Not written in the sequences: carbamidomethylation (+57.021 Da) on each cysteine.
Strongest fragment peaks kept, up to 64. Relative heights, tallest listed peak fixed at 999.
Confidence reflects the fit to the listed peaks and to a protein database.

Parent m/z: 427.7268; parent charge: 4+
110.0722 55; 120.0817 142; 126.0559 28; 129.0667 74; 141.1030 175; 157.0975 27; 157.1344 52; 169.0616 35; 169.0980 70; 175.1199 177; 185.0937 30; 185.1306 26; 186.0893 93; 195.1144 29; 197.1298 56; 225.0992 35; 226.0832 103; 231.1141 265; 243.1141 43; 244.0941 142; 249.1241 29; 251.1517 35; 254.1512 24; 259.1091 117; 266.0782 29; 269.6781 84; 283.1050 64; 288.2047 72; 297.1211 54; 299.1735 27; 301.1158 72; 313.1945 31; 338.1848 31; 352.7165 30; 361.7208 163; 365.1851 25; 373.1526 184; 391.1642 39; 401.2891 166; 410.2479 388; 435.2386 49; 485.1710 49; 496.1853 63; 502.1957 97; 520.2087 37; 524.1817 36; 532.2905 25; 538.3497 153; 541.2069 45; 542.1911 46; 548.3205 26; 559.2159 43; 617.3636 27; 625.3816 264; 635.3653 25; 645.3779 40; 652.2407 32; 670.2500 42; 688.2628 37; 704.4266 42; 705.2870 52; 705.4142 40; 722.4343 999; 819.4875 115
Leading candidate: EFNEGQIAPPSHLIR [very strong]
PTMs: none
Theoretical neutral mass: 1706.8740 Da
Precursor error: +2.4 ppm
Protein match: Tumor protein 63 (TP63, Q9H3D4)
Taxon: Homo sapiens
Measured neutral mass: 1706.878 Da
Residues the ladder does not order: E1-N3, G5-Q6, I7-A8
Ion assignments:
m/z 110.0722: imm. H
m/z 120.0817: imm. F
m/z 141.1030: internal AP-CO
m/z 157.0975: internal PS-CO
m/z 157.1344: internal IA-CO
m/z 169.0980: internal AP
m/z 175.1199: y(1)
m/z 185.0937: internal PS
m/z 185.1306: internal IA
m/z 186.0893: internal GQ
m/z 195.1144: internal PP
m/z 225.0992: internal SH
m/z 226.0832: internal NE-H2O
m/z 244.0941: internal NE
m/z 249.1241: a(2)
m/z 251.1517: internal HL
m/z 259.1091: b(2)-H2O
m/z 269.6781: y(4) 2+
m/z 283.1050: internal NEG-H2O
m/z 288.2047: y(2)
m/z 299.1735: internal GQI
m/z 301.1158: internal NEG
m/z 313.1945: y(5) 2+
m/z 338.1848: internal SHL
m/z 352.7165: y(6)-H2O 2+
m/z 361.7208: y(6) 2+
m/z 373.1526: b(3)-H2O
m/z 391.1642: b(3)
m/z 401.2891: y(3)
m/z 410.2479: y(7) 2+
m/z 435.2386: internal PSHL
m/z 502.1957: b(4)-H2O
m/z 520.2087: b(4)
m/z 532.2905: internal PPSHL
m/z 538.3497: y(4)
m/z 548.3205: internal PSHLI
m/z 559.2159: b(5)-H2O
m/z 625.3816: y(5)
m/z 645.3779: internal PPSHLI
m/z 688.2628: b(6)-NH3
m/z 704.4266: y(6)-H2O
m/z 705.2870: b(6)
m/z 705.4142: y(6)-NH3
m/z 722.4343: y(6)
m/z 819.4875: y(7)

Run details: Sample source (organism): Homo sapiens. Digestion of the proteins employed trypsin. MS/MS fragmentation: HCD.